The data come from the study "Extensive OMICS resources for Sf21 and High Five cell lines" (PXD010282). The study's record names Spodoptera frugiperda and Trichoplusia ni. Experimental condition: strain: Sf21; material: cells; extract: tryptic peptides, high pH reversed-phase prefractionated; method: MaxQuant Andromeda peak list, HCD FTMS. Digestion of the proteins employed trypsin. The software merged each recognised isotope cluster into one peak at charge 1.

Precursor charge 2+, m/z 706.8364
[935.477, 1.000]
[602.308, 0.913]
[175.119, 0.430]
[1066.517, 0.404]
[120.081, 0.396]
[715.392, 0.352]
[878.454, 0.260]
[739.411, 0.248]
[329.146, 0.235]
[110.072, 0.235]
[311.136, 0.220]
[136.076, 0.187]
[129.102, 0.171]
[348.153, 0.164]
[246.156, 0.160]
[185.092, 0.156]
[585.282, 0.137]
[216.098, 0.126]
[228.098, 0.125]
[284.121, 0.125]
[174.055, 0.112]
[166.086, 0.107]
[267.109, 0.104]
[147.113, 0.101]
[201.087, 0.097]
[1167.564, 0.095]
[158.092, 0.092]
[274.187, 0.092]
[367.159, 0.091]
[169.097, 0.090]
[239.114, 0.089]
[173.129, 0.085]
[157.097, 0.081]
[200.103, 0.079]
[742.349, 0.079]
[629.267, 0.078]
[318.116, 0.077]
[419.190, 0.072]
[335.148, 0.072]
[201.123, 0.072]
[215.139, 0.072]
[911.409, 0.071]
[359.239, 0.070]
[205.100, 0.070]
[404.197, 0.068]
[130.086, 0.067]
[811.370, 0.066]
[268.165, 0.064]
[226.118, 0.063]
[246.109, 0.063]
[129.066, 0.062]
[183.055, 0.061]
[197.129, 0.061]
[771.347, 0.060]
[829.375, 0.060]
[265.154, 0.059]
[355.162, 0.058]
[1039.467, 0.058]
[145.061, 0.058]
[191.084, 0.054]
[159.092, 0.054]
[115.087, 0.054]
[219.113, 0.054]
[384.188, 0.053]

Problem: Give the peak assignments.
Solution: {"175.119": "y1", "335.148": "y2", "602.308": "y5", "715.392": "y6", "878.454": "y7", "935.477": "y8", "1066.517": "y9", "1167.564": "y10", "145.061": "b2", "246.109": "b3", "811.370": "b8", "158.092": "y1-NH3", "585.282": "y5-NH3", "228.098": "b3-H2O", "329.146": "b4-H2O", "169.097": "int(PA)", "268.165": "int(PAV)", "136.076": "Y immonium"}

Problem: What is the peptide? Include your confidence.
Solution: SGTTMGYLPAVC(cam)R [99%]

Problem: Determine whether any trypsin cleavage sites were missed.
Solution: Missed sites: 0.